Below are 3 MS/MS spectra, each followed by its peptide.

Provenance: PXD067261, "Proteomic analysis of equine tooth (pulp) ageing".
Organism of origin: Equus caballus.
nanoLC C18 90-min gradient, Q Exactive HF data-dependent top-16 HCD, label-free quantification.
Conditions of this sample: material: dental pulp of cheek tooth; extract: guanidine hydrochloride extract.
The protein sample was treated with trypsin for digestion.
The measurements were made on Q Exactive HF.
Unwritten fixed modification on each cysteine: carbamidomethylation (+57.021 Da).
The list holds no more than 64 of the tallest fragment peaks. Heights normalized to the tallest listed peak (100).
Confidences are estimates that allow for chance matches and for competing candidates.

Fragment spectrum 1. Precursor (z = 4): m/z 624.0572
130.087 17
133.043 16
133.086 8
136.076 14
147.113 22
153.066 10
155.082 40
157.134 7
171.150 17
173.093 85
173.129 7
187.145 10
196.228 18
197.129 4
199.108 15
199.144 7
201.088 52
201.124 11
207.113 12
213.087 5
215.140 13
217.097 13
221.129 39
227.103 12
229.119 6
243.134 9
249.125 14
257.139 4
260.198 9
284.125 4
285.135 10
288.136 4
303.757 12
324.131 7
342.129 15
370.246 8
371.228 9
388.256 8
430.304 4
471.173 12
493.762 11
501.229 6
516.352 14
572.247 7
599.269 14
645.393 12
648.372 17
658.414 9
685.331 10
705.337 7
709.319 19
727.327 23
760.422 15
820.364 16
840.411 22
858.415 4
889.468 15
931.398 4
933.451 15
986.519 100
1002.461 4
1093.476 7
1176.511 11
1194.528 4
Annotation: 147.113 = y1 +K, 260.198 = y2 +I, 388.256 = y3 +Q, 516.352 = y4 +K, 645.393 = y5 +E, 760.422 = y6 +D, 889.468 = y7 +E, 986.519 = y8 +P, 493.762 = y8²⁺, 201.088 = b2 +AE, 130.087 = y1-NH3, 370.246 = y3-H2O, 371.228 = y3-NH3, 284.125 = b3-H2O, 173.093 = a2, 324.131 = internal-HAD, 342.129 = internal-PED, 471.173 = internal-PEDE, 501.229 = internal-DEKQ, 599.269 = internal-PEDEK, 727.327 = internal-PEDEKQ, 133.043 = immonium C(cam)
Interpretation: AETFTFHADICTLPEDEKQIK
How sure: high
Elemental formula: C110H169N27O37S
Neutral mass: 2492.200 Da

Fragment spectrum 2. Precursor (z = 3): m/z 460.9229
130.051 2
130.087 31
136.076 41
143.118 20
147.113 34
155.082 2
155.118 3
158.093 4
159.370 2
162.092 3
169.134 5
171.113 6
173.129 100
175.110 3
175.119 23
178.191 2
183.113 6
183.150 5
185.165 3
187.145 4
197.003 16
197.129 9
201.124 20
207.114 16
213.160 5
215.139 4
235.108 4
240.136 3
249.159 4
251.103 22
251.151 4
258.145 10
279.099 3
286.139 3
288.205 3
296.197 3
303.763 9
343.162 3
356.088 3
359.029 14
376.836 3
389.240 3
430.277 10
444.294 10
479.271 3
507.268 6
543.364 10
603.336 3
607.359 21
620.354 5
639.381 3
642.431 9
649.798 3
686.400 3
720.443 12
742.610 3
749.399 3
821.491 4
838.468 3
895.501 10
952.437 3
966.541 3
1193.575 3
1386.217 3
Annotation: 147.113 = y1 +K, 389.240 = y3 +LE, 639.381 = y5 +HL, 895.501 = y8 +GAQ, 201.124 = b2 +SI, 258.145 = b3 +G, 130.087 = y1-NH3, 183.113 = b2-H2O, 240.136 = b3-H2O, 173.129 = a2, 286.139 = internal-IGD, 343.162 = internal-GDLG
Interpretation: SIGDLGAQHLLEK
How sure: very high
Elemental formula: C60H101N17O20
Neutral mass: 1379.747 Da
Probable second peptide in the scan: VTIYGVIR, 2+, precursor 460.78. Ions: 175.119 = y1, 288.205 = y2, 444.294 = y4, 607.359 = y5, 720.443 = y6, 821.491 = y7

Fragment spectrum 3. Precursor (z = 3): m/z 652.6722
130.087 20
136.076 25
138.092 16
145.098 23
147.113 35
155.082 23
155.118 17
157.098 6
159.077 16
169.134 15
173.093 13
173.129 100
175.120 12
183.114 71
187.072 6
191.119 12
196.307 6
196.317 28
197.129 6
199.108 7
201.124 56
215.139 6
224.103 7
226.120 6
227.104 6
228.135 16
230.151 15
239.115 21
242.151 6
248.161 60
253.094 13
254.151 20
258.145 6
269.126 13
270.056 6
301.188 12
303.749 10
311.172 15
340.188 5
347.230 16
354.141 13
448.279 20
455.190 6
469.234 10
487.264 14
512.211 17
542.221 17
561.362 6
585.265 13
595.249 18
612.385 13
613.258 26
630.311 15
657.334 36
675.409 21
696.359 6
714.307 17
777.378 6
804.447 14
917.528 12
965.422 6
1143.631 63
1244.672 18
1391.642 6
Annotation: 147.113 = y1 +K, 248.161 = y2 +T, 347.230 = y3 +V, 448.279 = y4 +T, 561.362 = y5 +L, 675.409 = y6 +N, 804.447 = y7 +E, 917.528 = y8 +L, 1143.631 = y10 +PE, 1244.672 = y11 +T, 201.124 = b2 +VT, 130.087 = y1-NH3, 230.151 = y2-H2O, 183.114 = b2-H2O, 254.151 = b3-H2O, 173.129 = a2, 145.098 = internal-TA-CO, 155.082 = internal-TA-H2O, 159.077 = internal-AS, 173.093 = internal-TA, 197.129 = internal-LT-H2O, 199.108 = internal-TP, 215.139 = internal-LT, 227.104 = internal-PE, 228.135 = internal-NL, 239.115 = internal-HT, 253.094 = internal-DH, 340.188 = internal-PEL, 354.141 = internal-TDH, 455.190 = internal-TDHT, 469.234 = internal-PELE, 696.359 = internal-PELENL
Interpretation: VTASTDHTPELENLTVTK
How sure: very high
Elemental formula: C83H138N22O32
Neutral mass: 1954.995 Da